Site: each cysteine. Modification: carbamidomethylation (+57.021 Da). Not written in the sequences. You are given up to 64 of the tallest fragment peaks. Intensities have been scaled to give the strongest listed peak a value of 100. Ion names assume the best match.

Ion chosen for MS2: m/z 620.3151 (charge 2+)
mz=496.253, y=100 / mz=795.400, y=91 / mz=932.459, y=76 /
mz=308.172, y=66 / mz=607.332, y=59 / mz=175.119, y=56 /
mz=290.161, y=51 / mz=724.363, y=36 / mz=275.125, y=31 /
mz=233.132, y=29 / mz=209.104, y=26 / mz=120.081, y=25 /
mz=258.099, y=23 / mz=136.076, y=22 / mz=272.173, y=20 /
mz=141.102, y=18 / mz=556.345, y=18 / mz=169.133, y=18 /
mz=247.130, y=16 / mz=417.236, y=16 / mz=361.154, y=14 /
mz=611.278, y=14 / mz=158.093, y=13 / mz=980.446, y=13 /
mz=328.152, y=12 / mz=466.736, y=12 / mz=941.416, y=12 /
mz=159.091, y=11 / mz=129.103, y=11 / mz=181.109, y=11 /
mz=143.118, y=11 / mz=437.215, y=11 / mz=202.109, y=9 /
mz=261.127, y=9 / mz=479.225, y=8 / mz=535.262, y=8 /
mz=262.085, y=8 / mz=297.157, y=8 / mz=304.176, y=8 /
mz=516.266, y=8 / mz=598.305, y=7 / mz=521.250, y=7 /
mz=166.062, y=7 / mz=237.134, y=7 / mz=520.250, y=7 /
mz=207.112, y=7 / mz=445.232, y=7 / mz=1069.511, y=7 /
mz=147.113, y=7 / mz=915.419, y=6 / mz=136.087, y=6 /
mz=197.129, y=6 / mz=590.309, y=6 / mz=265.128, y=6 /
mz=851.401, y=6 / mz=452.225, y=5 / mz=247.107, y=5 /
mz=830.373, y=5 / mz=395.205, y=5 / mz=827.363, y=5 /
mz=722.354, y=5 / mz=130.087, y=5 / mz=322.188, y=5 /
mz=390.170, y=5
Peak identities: 175.119 y1 +R, 395.205 y3 +GY, 496.253 y4 +T, 611.278 y5 +D, 724.363 y6 +L, 795.400 y7 +A, 932.459 y8 +H, 466.736 y8^2, 1069.511 y9 +H, 535.262 y9^2, 308.172 b3 +AVH, 445.232 b4 +H, 516.266 b5 +A, 158.093 y1-17, 479.225 y4-17, 290.161 b3-18, 143.118 a2, 417.236 a4, 181.109 int(HA-28), 209.104 int(HA), 237.134 int(VH), 247.130 int(HH-28), 275.125 int(HH), 322.188 int(HAL), 437.215 int(HALD), 136.076 imm(Y)
Putative peptide: AVHHALDTGYR - very high
Mods: none; Elemental formula: C54H82N18O16; Stretches of unproven order: A1-V2, G9-Y10
Another precursor seems to contribute: M(ox)IEEDPTHPR, 2+, precursor 620.78. Ions: 261.127 b2, 272.173 y2, 390.170 b3, 607.332 y5, 722.354 y6, 851.401 y7, 980.446 y8

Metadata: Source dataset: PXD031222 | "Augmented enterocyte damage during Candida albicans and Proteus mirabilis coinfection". Species listed for the study: Candida albicans and Proteus mirabilis HI4320. The peptides come from proteins digested with trypsin. The instrument was Q Exactive HF.